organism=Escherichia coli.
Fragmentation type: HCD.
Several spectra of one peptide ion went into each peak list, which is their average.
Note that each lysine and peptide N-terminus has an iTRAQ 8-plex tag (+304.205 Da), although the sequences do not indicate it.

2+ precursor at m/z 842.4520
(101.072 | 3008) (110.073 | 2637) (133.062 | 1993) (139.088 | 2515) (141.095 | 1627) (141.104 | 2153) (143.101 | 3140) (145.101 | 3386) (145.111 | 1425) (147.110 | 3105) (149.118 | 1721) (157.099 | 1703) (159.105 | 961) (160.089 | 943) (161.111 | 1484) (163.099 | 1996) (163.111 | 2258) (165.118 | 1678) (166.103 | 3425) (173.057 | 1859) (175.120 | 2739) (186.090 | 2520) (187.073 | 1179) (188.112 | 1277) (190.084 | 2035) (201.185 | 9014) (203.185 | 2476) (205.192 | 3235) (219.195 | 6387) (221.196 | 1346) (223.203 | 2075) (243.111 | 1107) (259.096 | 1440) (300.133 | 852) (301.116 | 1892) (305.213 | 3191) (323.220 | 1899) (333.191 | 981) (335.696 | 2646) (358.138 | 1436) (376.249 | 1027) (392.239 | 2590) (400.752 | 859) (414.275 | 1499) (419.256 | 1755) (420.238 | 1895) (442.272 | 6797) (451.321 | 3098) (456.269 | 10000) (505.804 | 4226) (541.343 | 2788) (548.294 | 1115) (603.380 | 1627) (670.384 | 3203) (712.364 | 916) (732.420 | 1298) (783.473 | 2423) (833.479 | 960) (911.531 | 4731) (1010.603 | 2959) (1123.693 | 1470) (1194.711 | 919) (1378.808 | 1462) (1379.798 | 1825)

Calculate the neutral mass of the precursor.
1682.889 Da, found by subtracting 1.00728 from the m/z and multiplying the difference by 2.

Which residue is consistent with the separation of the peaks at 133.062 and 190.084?
The gap is 57.022, which matches glycine (G), residue mass 57.021.

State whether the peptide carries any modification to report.
No modification to report.

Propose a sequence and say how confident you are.
HVEIQVLADGQGN
Estimated probability: 99%

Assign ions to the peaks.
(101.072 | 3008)[imm. Q] (110.073 | 2637)[imm. H] (133.062 | 1993)[y1] (139.088 | 2515)[none] (141.095 | 1627)[none] (141.104 | 2153)[none] (143.101 | 3140)[none] (145.101 | 3386)[none] (145.111 | 1425)[none] (147.110 | 3105)[none] (149.118 | 1721)[none] (157.099 | 1703)[none] (159.105 | 961)[none] (160.089 | 943)[none] (161.111 | 1484)[none] (163.099 | 1996)[none] (163.111 | 2258)[none] (165.118 | 1678)[none] (166.103 | 3425)[none] (173.057 | 1859)[y2-NH3] (175.120 | 2739)[none] (186.090 | 2520)[none] (187.073 | 1179)[none] (188.112 | 1277)[none] (190.084 | 2035)[y2] (201.185 | 9014)[none] (203.185 | 2476)[none] (205.192 | 3235)[none] (219.195 | 6387)[none] (221.196 | 1346)[none] (223.203 | 2075)[none] (243.111 | 1107)[int. GQG] (259.096 | 1440)[none] (300.133 | 852)[y3-H2O] (301.116 | 1892)[y3-NH3] (305.213 | 3191)[tag ion] (323.220 | 1899)[none] (333.191 | 981)[none] (335.696 | 2646)[none] (358.138 | 1436)[y4-NH3] (376.249 | 1027)[none] (392.239 | 2590)[none] (400.752 | 859)[none] (414.275 | 1499)[a1] (419.256 | 1755)[none] (420.238 | 1895)[none] (442.272 | 6797)[b1] (451.321 | 3098)[none] (456.269 | 10000)[none] (505.804 | 4226)[b6^2] (541.343 | 2788)[b2] (548.294 | 1115)[none] (603.380 | 1627)[none] (670.384 | 3203)[b3] (712.364 | 916)[none] (732.420 | 1298)[none] (783.473 | 2423)[b4] (833.479 | 960)[none] (911.531 | 4731)[b5] (1010.603 | 2959)[b6] (1123.693 | 1470)[b7] (1194.711 | 919)[b8] (1378.808 | 1462)[none] (1379.798 | 1825)[none]

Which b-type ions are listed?
b1, b2, b3, b4, b5, b6, b7 and b8.

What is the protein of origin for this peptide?
Biotin carboxylase (accC, P24182), residues 209 to 221.

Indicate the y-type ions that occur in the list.
y1 and y2.

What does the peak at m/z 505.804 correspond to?
m/z 505.804 is due to b6^2, that is, the first 6 residues (HVEIQV), charge 2+.